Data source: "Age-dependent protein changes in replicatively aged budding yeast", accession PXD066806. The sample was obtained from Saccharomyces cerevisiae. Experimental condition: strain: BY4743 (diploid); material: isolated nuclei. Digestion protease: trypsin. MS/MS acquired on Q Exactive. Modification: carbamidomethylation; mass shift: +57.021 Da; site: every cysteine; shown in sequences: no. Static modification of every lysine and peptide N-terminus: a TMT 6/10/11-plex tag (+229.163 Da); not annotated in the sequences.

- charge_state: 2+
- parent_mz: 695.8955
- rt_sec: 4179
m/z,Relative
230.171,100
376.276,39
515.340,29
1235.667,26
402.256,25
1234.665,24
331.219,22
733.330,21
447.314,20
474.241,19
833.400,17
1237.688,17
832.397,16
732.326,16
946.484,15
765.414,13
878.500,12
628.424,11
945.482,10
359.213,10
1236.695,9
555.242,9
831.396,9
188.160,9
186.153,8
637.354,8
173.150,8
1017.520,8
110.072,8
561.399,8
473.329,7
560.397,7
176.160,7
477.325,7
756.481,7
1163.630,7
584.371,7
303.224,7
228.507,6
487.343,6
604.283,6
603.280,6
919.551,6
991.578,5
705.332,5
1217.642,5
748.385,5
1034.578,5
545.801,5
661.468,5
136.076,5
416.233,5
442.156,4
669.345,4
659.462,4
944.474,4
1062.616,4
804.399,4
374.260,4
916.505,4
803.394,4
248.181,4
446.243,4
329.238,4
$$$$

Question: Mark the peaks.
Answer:
ion	m/z
y1 +K	376.276
y2 +A	447.314
y3 +L	560.397
y4 +V	659.462
b1 +E	359.213
b2 +D	474.241
b3 +E	603.280
b4 +E	732.326
b5 +V	831.396
b6 +L	944.474
a1	331.219
a2	446.243
whole tag	230.171

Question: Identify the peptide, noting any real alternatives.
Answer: EDEEVLAK
Chance of being right: 0.99

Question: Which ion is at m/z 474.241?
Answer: m/z 474.241 corresponds to b2, i.e. the first 2 residues (ED), charge 1+.

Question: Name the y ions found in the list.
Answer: y1, y2, y3 and y4.

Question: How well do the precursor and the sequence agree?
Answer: theoretical_mz=695.8951; error=+0.5 ppm.

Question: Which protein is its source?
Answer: ATP-dependent RNA helicase SUB2 (SUB2, Q07478), residues 414 to 421.